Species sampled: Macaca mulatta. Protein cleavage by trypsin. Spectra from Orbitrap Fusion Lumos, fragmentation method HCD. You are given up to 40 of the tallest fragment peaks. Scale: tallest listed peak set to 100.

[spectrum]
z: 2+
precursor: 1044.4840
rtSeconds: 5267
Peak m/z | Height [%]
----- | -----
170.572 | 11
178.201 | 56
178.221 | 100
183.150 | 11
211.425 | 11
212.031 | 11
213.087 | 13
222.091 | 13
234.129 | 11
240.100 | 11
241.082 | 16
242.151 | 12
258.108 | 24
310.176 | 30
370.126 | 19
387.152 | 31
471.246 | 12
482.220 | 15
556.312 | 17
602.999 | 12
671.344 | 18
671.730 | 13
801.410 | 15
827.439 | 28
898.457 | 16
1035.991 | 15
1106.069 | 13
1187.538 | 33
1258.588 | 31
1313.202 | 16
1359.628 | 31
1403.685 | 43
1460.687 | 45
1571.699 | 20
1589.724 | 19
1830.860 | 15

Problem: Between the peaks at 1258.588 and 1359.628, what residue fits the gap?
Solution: With a residue mass of 101.048, threonine (T) matches the gap of 101.040.

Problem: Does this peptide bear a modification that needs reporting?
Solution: Yes. Mods: carbamidomethylation on C9.

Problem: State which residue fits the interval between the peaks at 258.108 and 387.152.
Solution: Gap: 129.044 | Match: glutamate (E) | Residue mass: 129.043

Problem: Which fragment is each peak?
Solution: 240.10 b2-H2O; 241.08 b2-NH3; 242.15 LQ internal; 258.11 b2; 310.18 y2; 370.13 b3-NH3; 387.15 b3; 482.22 b4-H2O; 556.31 y4; 671.34 y5; 827.44 y7; 898.46 y8; 1187.54 y10; 1258.59 y11; 1359.63 y12; 1460.69 y13; 1571.70 y14-NH3; 1830.86 y16

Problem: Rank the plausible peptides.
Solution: QEELQTTAC(cam)EAGVDFVYK
Assignment confidence: 99%

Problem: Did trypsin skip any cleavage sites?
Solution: No site was missed.